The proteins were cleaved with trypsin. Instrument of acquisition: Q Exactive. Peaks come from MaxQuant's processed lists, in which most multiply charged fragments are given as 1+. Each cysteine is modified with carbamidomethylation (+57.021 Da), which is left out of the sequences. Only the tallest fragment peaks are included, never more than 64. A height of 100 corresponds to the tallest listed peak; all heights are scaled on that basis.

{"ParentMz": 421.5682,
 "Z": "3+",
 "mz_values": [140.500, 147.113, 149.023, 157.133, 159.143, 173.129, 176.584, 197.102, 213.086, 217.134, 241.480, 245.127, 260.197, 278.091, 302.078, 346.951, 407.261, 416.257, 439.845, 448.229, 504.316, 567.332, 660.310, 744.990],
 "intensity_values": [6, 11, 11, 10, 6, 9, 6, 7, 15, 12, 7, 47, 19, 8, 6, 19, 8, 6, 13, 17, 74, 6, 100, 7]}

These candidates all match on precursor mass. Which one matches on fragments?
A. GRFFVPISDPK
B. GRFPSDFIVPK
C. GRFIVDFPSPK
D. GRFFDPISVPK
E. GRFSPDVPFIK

GRFSPDVPFIK, labeled E.

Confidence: 0.99
Labelled peaks: 147.113 -> y1, 197.102 -> b2-NH3, 213.086 -> internal PD, 217.134 -> internal PF-CO, 245.127 -> internal PF, 260.197 -> y2, 407.261 -> y3, 448.229 -> b4, 504.316 -> y4, 660.310 -> b6